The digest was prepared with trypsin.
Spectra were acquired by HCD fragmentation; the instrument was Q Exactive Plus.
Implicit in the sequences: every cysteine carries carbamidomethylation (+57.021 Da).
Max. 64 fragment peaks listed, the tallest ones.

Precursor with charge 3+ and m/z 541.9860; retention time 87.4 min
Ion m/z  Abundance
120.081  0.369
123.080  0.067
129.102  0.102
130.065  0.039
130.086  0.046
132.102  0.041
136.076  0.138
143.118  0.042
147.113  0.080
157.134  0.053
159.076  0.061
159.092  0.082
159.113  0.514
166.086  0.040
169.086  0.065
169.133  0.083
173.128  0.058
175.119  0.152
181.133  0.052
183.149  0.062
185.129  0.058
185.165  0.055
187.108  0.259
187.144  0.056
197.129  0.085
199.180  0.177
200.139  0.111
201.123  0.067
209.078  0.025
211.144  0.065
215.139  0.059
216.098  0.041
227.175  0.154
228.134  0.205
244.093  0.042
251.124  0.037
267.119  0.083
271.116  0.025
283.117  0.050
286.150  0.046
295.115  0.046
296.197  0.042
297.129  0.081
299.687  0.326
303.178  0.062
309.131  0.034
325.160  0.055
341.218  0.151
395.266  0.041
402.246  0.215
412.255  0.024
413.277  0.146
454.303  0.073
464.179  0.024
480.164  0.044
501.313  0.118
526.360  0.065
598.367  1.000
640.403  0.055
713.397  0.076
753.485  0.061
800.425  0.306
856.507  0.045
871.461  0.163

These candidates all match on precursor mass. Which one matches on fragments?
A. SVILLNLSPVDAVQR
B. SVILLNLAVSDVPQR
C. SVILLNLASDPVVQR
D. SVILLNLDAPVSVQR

SVILLNLASDPVVQR, candidate C. Ion types: b and y; matched: 9 for A, 9 for B, 14 for C and 9 for D.

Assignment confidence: secure, 99%
Matched peaks:
  175.119 y1
  303.178 y2
  402.246 y3
  501.313 y4
  598.367 y5
  299.687 y5^2
  713.397 y6
  800.425 y7
  871.461 y8
  187.108 b2
  413.277 b4
  526.360 b5
  640.403 b6
  753.485 b7
  286.150 y2-NH3
  395.266 b4-H2O
  159.113 a2
  157.134 internal-LA-CO
  159.076 internal-AS
  169.133 internal-PV-CO
  185.129 internal-LA
  197.129 internal-PV
  199.180 internal-IL-CO
  200.139 internal-LN-CO
  227.175 internal-IL
  228.134 internal-LN
  296.197 internal-PVV
  341.218 internal-LLN
  412.255 internal-LNLA
  454.303 internal-ILLN